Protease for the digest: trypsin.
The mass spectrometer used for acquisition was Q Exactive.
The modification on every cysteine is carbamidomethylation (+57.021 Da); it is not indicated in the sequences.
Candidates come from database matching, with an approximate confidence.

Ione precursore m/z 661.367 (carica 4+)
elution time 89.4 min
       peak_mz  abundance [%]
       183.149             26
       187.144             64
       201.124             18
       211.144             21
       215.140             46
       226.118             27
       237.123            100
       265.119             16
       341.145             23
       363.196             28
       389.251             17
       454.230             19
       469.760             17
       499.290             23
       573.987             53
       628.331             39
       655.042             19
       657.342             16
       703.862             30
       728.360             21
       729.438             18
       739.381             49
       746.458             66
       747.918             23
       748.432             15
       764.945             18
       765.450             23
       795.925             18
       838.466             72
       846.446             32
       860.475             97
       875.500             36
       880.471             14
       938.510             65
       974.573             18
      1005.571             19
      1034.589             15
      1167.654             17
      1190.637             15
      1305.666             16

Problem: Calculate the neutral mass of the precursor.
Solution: 2641.439 Da, i.e. (m/z − 1.00728) × 4.

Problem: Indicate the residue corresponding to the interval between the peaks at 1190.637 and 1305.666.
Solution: Taking the difference yields 115.029, in agreement with aspartate (D), residue mass 115.027.

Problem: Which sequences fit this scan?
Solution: AKEAVEPLITLATDDTVEPFLNKK
Confidence: 90%

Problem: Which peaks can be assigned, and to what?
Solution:
- b(8), 838.466
- y(6), 746.458
- y(13)^2, 739.381
- b(6), 628.331
- y(7), 875.500
- y(15)^2, 846.446
- y(12)^2, 703.862
- b(7)^2, 363.196
- b(5), 499.290
- y(8), 974.573
- y(14)^2, 795.925
- y(3), 389.251
- y(11), 1305.666
- y(10), 1190.637
- b(10)-H2O, 1034.589

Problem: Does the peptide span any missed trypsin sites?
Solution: Cleavage did not occur after K2 and K23; the total is 2.

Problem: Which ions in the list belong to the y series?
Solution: y3, y6, y7, y8, y10, y11, y12, y13, y14 and y15.